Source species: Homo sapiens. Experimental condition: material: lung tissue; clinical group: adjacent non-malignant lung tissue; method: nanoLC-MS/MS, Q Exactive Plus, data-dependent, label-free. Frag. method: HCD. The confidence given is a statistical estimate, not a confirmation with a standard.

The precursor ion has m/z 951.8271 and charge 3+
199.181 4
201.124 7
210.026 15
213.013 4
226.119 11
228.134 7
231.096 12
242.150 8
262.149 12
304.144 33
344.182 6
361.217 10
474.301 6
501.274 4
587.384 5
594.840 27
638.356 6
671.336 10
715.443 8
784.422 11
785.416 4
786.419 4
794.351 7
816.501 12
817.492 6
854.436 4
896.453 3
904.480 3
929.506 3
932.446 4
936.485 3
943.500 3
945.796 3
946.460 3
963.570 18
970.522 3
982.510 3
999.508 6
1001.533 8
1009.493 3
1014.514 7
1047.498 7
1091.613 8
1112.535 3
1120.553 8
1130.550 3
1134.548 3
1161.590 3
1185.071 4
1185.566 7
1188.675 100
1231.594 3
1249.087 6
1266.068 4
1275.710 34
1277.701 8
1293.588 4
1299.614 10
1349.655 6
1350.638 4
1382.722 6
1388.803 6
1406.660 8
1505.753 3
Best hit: TELQQALSQMGYNLSPQFTQLLVSR at M+1
Confidence in the match: 90%
Modified residues: none
Theoretical neutral mass: 2851.4538 Da
Share of listed intensity explained: 61%
Protein: Peflin (PEF1, Q9UBV8)
Precursor neutral mass: 2852.459 Da (M+1 peak)
Residues whose order the peaks leave open: T1-E2, Q4-A6, S8-Q9, G11-Y12, S24-R25
Peak annotations:
y2 262.149
y3 361.217
y4 474.301
y5 587.384
y6 715.443
y7 816.501
y8 963.570
y9 1091.613
y10 1188.675
y10^2 594.840
y11 1275.710
y11^2 638.356
y12 1388.803
b2 231.096
b3 344.182
b6 671.336
b7 784.422
b9 999.508
b10 1130.550
b12 1350.638
y17-H2O^2 982.510
b8-NH3 854.436
b10-H2O 1112.535
int(LS) 201.124
int(PQ) 226.119
int(NL) 228.134
int(LQ) 242.150